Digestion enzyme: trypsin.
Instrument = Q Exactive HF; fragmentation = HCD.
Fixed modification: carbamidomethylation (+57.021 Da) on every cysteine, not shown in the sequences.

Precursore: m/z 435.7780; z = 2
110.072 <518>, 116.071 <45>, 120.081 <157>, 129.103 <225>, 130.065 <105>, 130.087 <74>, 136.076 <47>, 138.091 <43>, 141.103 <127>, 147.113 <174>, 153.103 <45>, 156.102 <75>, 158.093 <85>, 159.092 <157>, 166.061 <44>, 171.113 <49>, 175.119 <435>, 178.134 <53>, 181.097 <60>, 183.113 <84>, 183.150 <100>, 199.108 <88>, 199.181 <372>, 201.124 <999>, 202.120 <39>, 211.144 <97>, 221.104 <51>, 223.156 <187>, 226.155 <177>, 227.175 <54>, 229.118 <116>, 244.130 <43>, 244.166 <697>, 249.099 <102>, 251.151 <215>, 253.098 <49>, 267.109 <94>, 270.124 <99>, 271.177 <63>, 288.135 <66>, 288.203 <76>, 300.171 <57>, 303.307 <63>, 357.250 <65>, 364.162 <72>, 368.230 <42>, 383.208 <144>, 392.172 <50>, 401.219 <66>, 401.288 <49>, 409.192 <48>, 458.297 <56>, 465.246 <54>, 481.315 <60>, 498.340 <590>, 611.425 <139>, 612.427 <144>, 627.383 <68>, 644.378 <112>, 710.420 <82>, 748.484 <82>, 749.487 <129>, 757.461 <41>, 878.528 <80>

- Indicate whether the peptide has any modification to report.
  No, there is none to report.

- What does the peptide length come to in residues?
  Length: 7 residues.

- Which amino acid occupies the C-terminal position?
  Lysine (K).

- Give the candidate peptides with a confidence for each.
  ILWTIPK
Posterior probability: 0.99
Could also be: none found

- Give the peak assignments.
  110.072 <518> unknown, 116.071 <45> unknown, 120.081 <157> unknown, 129.103 <225> y1-H2O, 130.065 <105> unknown, 130.087 <74> y1-NH3, 136.076 <47> unknown, 138.091 <43> unknown, 141.103 <127> unknown, 147.113 <174> y1, 153.103 <45> unknown, 156.102 <75> unknown, 158.093 <85> unknown, 159.092 <157> immonium W, 166.061 <44> unknown, 171.113 <49> unknown, 175.119 <435> unknown, 178.134 <53> unknown, 181.097 <60> unknown, 183.113 <84> unknown, 183.150 <100> unknown, 199.108 <88> unknown, 199.181 <372> a2, 201.124 <999> unknown, 202.120 <39> unknown, 211.144 <97> unknown, 221.104 <51> unknown, 223.156 <187> unknown, 226.155 <177> y2-H2O, 227.175 <54> b2, 229.118 <116> unknown, 244.130 <43> unknown, 244.166 <697> y2, 249.099 <102> unknown, 251.151 <215> unknown, 253.098 <49> unknown, 267.109 <94> unknown, 270.124 <99> unknown, 271.177 <63> unknown, 288.135 <66> unknown, 288.203 <76> unknown, 300.171 <57> unknown, 303.307 <63> unknown, 357.250 <65> y3, 364.162 <72> unknown, 368.230 <42> unknown, 383.208 <144> int(LWT-H2O), 392.172 <50> unknown, 401.219 <66> int(LWT), 401.288 <49> unknown, 409.192 <48> unknown, 458.297 <56> y4, 465.246 <54> unknown, 481.315 <60> unknown, 498.340 <590> unknown, 611.425 <139> unknown, 612.427 <144> unknown, 627.383 <68> b5, 644.378 <112> y5, 710.420 <82> unknown, 748.484 <82> unknown, 749.487 <129> unknown, 757.461 <41> y6, 878.528 <80> unknown

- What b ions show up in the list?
  b2 and b5.